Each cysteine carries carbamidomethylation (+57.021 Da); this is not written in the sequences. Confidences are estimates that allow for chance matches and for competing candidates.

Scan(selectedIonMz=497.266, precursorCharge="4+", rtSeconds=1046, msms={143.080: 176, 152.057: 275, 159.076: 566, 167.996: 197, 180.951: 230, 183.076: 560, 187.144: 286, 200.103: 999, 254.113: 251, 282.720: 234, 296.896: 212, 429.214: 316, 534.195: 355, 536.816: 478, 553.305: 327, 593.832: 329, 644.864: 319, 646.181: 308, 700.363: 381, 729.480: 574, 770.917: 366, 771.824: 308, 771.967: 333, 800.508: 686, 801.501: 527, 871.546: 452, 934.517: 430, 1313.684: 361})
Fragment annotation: AAG internal 200.10; y7 800.51; y6 729.48; b2 159.08; y10++ 536.82; y8 871.55; y15-NH3++ 770.92; y11++ 593.83; b5 429.21
Best hit: SAAQAAAQTNSNAAGKQLRK
How sure: 0.90
PTMs: none; Formula: C80H140N30O29; Monoisotopic mass: 1985.0402 Da; Matched intensity: 44%; Backbone bonds with an ion: 7 of 19; Protein match: SERPINE1 mRNA-binding protein 1 (Serbp1, Q9CY58); Taxon: Mus musculus

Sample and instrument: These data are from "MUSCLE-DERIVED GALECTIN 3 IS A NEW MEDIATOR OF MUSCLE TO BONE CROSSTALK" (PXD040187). The origin of the sample is Mus musculus. The proteins had been digested by trypsin. Source instrument: Q Exactive.